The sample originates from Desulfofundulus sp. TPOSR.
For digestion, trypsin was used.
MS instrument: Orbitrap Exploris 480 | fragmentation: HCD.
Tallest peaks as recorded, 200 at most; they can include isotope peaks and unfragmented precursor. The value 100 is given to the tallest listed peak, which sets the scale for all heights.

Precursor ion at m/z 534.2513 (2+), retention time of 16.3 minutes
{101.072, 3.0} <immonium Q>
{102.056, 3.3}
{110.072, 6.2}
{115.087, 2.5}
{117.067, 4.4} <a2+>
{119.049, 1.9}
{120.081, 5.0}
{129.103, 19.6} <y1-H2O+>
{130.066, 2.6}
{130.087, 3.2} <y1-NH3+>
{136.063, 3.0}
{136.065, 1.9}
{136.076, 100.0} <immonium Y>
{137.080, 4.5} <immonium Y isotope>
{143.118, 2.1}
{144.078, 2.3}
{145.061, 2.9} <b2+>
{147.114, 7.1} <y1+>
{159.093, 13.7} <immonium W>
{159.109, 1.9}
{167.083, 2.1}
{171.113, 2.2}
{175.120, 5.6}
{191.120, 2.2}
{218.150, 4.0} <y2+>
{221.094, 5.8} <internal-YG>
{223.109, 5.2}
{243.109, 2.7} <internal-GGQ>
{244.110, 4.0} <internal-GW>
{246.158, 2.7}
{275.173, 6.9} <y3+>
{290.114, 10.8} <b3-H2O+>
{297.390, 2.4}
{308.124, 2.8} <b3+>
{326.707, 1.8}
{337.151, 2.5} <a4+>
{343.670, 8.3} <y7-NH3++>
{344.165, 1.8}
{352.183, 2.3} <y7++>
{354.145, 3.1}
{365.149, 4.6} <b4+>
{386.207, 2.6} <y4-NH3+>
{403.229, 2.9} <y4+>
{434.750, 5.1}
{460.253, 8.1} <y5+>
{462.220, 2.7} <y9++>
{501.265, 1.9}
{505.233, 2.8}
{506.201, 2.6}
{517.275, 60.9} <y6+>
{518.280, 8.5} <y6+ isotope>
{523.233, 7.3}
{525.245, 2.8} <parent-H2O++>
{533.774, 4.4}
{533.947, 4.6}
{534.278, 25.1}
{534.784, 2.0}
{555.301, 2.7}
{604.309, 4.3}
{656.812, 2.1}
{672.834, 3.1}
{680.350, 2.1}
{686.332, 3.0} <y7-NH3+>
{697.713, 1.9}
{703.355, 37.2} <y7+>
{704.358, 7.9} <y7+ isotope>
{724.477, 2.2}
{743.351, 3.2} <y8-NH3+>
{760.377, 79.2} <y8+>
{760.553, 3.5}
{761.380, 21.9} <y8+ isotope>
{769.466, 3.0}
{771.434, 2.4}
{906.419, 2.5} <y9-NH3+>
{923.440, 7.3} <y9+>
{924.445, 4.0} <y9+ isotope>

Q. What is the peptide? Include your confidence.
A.
1) GSYGWGGQGAK | almost certain, 99%

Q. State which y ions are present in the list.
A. y1, y2, y3, y4, y5, y6, y7, y8 and y9.